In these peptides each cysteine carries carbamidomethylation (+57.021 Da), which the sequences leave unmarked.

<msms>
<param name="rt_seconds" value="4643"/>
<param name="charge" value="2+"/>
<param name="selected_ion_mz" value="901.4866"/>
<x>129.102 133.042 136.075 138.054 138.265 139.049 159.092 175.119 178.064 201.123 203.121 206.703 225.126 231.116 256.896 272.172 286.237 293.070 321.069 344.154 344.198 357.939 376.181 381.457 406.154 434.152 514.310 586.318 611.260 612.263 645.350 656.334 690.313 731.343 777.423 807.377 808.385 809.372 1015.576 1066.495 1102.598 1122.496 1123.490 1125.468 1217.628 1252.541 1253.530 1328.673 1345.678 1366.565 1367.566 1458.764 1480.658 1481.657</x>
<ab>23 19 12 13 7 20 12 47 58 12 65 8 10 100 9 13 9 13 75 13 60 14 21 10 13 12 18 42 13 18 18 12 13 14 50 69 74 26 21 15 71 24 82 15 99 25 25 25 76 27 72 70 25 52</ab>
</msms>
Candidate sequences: {"MVILQDSGTIVMNKPR": 0.99}
Molecular formula: C77H136N22O23S2 | Calculated monoisotopic mass: 1800.9590 Da | Mass error: -0.2 ppm | Residues the ladder does not order: M1-V2, G8-V11, N13-K14
Assigned peaks:
m/z 175.119: y1
m/z 203.121: a2
m/z 231.116: b2
m/z 272.172: y2
m/z 344.198: b3
m/z 514.310: y4
m/z 645.350: y5
m/z 777.423: y14-H2O 2+
m/z 1015.576: y9
m/z 1102.598: y10
m/z 1217.628: y11
m/z 1328.673: y12-NH3
m/z 1345.678: y12
m/z 1458.764: y13

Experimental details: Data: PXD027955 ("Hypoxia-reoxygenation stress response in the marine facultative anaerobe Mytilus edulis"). The sample comes from Mytilus edulis. The sample: material: digestive gland mitochondria; extract: phosphoprotein enrichment; treatment: hypoxia-reoxygenation (10 min anoxia, 15 min reoxygenation). Protein digestion was performed with trypsin. Instrument used: Q Exactive.